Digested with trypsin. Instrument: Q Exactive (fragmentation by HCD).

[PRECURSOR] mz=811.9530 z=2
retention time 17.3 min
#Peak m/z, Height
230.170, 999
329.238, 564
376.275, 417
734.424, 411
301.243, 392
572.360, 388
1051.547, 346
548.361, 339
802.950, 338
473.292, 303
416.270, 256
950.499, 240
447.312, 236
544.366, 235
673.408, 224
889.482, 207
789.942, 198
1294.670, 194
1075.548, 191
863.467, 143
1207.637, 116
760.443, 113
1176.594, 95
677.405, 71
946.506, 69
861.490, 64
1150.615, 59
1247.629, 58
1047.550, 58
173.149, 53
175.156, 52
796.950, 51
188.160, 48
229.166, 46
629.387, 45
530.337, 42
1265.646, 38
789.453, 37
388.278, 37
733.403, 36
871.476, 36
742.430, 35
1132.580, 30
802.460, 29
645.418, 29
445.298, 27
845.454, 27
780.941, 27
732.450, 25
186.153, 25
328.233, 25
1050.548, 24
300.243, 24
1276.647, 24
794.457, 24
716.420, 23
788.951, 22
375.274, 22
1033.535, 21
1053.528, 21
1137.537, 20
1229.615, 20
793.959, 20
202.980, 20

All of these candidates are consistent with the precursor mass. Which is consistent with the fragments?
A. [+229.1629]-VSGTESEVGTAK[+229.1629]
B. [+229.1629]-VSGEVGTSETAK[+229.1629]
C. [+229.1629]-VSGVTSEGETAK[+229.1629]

C

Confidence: 99%
Interpreted peaks: {"y1": 376.275, "y2": 447.312, "y3": 548.361, "y4": 677.405, "y5": 734.424, "y6": 863.467, "y7": 950.499, "y8": 1051.547, "y9": 1150.615, "y10": 1207.637, "y11": 1294.670, "b1": 329.238, "b2": 416.270, "b3": 473.292, "b4": 572.360, "b5": 673.408, "b6": 760.443, "b7": 889.482, "b8": 946.506, "b9": 1075.548, "b10": 1176.594, "b11": 1247.629, "y5-H2O": 716.420, "y6-H2O": 845.454, "y8-H2O": 1033.535, "y11-H2O": 1276.647, "b6-H2O": 742.430, "b7-H2O": 871.476, "b11-H2O": 1229.615, "a1": 301.243, "a2": 388.278, "a3": 445.298, "a4": 544.366, "a5": 645.418, "a6": 732.450, "a7": 861.490, "a9": 1047.550, "precursor-H2O^2": 802.950, "cleaved tag": 230.170}